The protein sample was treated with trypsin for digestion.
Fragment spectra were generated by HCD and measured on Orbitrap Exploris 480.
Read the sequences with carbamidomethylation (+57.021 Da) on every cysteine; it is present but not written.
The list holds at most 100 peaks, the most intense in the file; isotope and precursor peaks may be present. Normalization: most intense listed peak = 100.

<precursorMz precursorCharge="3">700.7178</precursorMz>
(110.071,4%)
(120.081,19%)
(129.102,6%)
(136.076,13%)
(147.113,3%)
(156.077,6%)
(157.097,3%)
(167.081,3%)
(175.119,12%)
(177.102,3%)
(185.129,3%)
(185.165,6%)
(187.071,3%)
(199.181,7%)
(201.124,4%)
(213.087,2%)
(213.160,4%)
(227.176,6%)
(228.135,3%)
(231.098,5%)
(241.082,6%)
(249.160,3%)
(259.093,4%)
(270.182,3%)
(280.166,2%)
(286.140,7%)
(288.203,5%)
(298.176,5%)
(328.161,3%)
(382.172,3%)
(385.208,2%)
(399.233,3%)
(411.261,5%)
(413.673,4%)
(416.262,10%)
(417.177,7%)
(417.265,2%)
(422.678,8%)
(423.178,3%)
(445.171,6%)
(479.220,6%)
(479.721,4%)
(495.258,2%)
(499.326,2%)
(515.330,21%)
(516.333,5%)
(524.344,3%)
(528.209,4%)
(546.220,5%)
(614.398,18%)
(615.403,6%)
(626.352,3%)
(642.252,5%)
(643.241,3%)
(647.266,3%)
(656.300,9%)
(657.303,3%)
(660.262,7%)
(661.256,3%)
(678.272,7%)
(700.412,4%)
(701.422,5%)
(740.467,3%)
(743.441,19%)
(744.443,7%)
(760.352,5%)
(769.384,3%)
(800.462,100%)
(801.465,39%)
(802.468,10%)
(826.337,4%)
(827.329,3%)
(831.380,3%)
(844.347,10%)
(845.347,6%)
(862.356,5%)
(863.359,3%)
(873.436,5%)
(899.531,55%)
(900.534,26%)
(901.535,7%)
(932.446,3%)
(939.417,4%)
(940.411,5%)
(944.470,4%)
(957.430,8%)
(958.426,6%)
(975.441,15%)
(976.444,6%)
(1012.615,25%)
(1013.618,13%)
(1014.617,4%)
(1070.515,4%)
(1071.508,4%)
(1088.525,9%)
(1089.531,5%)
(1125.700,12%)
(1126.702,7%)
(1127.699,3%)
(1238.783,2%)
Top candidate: EEGFTNPSIIIVGEVVQLR [0.99]
Modifications: none | Elemental formula: C94H154N24O30 | Calculated monoisotopic mass: 2099.1263 Da | Mass error: +2.5 ppm | Matched intensity: 79% | Order not fixed by the main ion series: G3-N6, P7-S8
Peak assignments: 120.081 imm. F | 129.102 int(VG-CO) | 157.097 int(VG) | 175.119 y(1)+ | 185.165 int(IV-CO) | 187.071 int(EG) | 199.181 int(II-CO) | 201.124 int(SI) | 213.160 int(IV) | 227.176 int(II) | 228.135 int(VQ) | 231.098 a(2)+ | 241.082 b(2)-H2O+ | 259.093 b(2)+ | 270.182 int(IVG) | 280.166 int(PSI-H2O) | 286.140 int(VGE) | 288.203 y(2)+ | 298.176 int(PSI) | 385.208 int(VGEV) | 399.233 y(3)-NH3+ | 411.261 int(PSII) | 416.262 y(3)+ | 417.265 y(3)+ iso1 | 445.171 b(4)-H2O+ | 515.330 y(4)+ | 516.333 y(4)+ iso1 | 524.344 int(PSIII) | 546.220 b(5)-H2O+ | 614.398 y(5)+ | 615.403 y(5)+ iso1 | 660.262 b(6)-H2O+ | 678.272 b(6)+ | 743.441 y(6)+ | 744.443 y(6)+ iso1 | 800.462 y(7)+ | 801.465 y(7)+ iso1 | 802.468 y(7)+ iso2 | 844.347 b(8)-H2O+ | 845.347 b(8)-H2O+ iso1 | 862.356 b(8)+ | 863.359 b(8)+ iso1 | 899.531 y(8)+ | 900.534 y(8)+ iso1 | 901.535 y(8)+ iso2 | 957.430 b(9)-H2O+ | 958.426 b(9)-H2O+ iso1 | 975.441 b(9)+ | 976.444 b(9)+ iso1 | 1012.615 y(9)+ | 1013.618 y(9)+ iso1 | 1014.617 y(9)+ iso2 | 1070.515 b(10)-H2O+ | 1071.508 b(10)-NH3+ | 1088.525 b(10)+ | 1089.531 b(10)+ iso1 | 1125.700 y(10)+ | 1126.702 y(10)+ iso1 | 1127.699 y(10)+ iso2 | 1238.783 y(11)+